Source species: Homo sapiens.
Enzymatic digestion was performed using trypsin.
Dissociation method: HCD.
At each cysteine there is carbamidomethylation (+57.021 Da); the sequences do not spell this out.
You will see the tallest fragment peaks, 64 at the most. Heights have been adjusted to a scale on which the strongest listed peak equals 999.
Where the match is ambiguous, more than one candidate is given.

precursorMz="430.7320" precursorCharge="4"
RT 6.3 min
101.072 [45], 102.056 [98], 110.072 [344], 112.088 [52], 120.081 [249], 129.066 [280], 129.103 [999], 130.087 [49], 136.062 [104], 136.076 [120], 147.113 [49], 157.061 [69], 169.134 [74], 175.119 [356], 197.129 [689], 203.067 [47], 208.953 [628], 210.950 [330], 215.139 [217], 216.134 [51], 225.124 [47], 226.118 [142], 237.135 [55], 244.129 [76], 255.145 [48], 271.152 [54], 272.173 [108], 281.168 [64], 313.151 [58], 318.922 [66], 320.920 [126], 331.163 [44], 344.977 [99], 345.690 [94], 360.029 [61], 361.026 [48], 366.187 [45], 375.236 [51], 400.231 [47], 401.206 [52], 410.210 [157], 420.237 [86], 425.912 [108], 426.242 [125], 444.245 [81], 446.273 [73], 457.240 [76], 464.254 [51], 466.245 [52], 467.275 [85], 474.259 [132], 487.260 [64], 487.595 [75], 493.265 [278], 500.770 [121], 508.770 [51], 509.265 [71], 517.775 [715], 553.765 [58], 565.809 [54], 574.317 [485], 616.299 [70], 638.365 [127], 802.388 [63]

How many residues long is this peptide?
14 residues long.

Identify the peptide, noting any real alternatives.
EISDKISKEEMVRR (0.99)

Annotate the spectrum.
  175.119 y1
  281.168 y4²⁺
  345.690 y5²⁺
  410.210 y6²⁺
  474.259 y7²⁺
  517.775 y8²⁺
  574.317 y9²⁺
  638.365 y10²⁺
  425.912 y10³⁺
  464.254 y11³⁺
  493.265 y12³⁺
  802.388 y6-NH3
  401.206 y6-H2O²⁺
  508.770 y8-H2O²⁺
  509.265 y8-NH3²⁺
  565.809 y9-NH3²⁺
  225.124 b2-H2O
  102.056 a1
  215.139 a2
  313.151 internal SDK-H2O
  331.163 internal SDK
  444.245 internal ISDK
  112.088 R-NH3 immonium
  426.242 y10³⁺+i

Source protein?
Sister chromatid cohesion protein PDS5 homolog B (PDS5B, Q9NTI5), residues 21 to 34.